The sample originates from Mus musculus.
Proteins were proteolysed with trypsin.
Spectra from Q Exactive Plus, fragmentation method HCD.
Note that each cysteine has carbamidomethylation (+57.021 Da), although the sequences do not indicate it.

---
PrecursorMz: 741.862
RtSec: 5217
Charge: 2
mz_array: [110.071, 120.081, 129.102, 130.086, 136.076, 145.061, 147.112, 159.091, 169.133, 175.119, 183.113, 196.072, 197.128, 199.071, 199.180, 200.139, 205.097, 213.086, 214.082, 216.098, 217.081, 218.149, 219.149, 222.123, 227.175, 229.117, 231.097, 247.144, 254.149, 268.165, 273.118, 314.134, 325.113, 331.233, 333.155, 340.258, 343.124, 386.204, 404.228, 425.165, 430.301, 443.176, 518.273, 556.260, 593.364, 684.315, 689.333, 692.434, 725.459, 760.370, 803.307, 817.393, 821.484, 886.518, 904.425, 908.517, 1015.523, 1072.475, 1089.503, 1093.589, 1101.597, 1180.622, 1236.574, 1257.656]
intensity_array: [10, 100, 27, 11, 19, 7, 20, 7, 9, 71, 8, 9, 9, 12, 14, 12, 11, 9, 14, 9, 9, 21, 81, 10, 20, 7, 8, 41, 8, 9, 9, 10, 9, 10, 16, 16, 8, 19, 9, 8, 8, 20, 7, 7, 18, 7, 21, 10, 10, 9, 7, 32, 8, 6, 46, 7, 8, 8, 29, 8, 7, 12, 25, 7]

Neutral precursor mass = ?
A neutral mass of 1481.709 Da follows from (m/z − 1.00728) × 2.

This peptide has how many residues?
The peptide has 14 residues.

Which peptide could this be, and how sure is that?
FVFGQSGAGNNWAK (prob. 0.99)

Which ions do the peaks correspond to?
120.081 [immonium F], 129.102 [y1-H2O], 130.086 [y1-NH3], 145.061 [int. SG], 147.112 [y1], 159.091 [immonium W], 200.139 [y2-H2O], 205.097 [int. FG], 216.098 [int. QS], 218.149 [y2], 219.149 [a2], 247.144 [b2], 273.118 [int. GQS], 333.155 [int. FGQ], 404.228 [y3], 518.273 [y4], 689.333 [y6], 760.370 [y7], 817.393 [y8], 904.425 [y9], 1072.475 [y11-NH3], 1089.503 [y11], 1236.574 [y12]

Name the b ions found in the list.
b2.

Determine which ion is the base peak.
The signal at m/z 120.081 corresponds to immonium F, namely the immonium ion of phenylalanine.

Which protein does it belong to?
Tubulin beta-4A chain (Tubb4a, Q9D6F9), residues 90 to 103; the same sequence is also encoded elsewhere (other genes: 4).